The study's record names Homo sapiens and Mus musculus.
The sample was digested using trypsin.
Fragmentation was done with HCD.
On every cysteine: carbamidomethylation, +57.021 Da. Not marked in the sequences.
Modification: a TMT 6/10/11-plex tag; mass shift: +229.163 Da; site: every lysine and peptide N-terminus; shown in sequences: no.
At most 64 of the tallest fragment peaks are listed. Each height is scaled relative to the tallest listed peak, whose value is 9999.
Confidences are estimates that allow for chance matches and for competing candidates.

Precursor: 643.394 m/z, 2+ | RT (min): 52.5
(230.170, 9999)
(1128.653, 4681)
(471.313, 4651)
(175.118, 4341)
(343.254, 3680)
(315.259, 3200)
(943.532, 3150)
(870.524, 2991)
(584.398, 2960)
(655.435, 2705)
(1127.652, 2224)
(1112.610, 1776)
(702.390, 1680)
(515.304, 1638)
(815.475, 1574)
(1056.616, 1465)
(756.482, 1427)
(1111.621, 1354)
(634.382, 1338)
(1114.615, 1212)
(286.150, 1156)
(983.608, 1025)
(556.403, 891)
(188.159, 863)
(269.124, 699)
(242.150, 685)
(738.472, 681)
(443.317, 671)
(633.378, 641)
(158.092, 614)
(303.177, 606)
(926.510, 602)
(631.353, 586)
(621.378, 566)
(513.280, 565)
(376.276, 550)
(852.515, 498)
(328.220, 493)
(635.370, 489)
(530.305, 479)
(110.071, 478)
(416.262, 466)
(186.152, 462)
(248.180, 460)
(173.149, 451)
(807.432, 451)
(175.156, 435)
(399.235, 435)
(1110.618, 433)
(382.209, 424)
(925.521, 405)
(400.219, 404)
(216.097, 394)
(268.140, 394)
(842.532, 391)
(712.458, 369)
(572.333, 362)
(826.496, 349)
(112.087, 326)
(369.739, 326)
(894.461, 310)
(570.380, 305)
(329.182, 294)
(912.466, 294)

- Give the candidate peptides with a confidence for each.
  * LQIATNLQR	99%

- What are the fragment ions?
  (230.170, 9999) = intact tag
(1128.653, 4681) = unknown
(471.313, 4651) = b2
(175.118, 4341) = y1
(343.254, 3680) = b1
(315.259, 3200) = a1
(943.532, 3150) = y8
(870.524, 2991) = b6
(584.398, 2960) = b3
(655.435, 2705) = b4
(1127.652, 2224) = unknown
(1112.610, 1776) = unknown
(702.390, 1680) = y6
(515.304, 1638) = unknown
(815.475, 1574) = y7
(1056.616, 1465) = unknown
(756.482, 1427) = b5
(1111.621, 1354) = unknown
(634.382, 1338) = unknown
(1114.615, 1212) = unknown
(286.150, 1156) = y2-NH3
(983.608, 1025) = b7
(556.403, 891) = a3
(188.159, 863) = unknown
(269.124, 699) = unknown
(242.150, 685) = int. QI
(738.472, 681) = b5-H2O
(443.317, 671) = a2
(633.378, 641) = unknown
(158.092, 614) = y1-NH3
(303.177, 606) = y2
(926.510, 602) = y8-NH3
(631.353, 586) = y5
(621.378, 566) = unknown
(513.280, 565) = y4-NH3
(376.276, 550) = unknown
(852.515, 498) = b6-H2O
(328.220, 493) = unknown
(635.370, 489) = unknown
(530.305, 479) = y4
(110.071, 478) = unknown
(416.262, 466) = y3
(186.152, 462) = unknown
(248.180, 460) = unknown
(173.149, 451) = unknown
(807.432, 451) = unknown
(175.156, 435) = unknown
(399.235, 435) = y3-NH3
(1110.618, 433) = unknown
(382.209, 424) = unknown
(925.521, 405) = y8-H2O
(400.219, 404) = int. IATN
(216.097, 394) = int. TN
(268.140, 394) = unknown
(842.532, 391) = a6
(712.458, 369) = unknown
(572.333, 362) = unknown
(826.496, 349) = unknown
(112.087, 326) = immonium R-NH3
(369.739, 326) = unknown
(894.461, 310) = unknown
(570.380, 305) = unknown
(329.182, 294) = int. TNL
(912.466, 294) = unknown

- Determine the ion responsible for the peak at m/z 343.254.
  Peak m/z 343.254 -> b1: the first residue (L), charge 1+.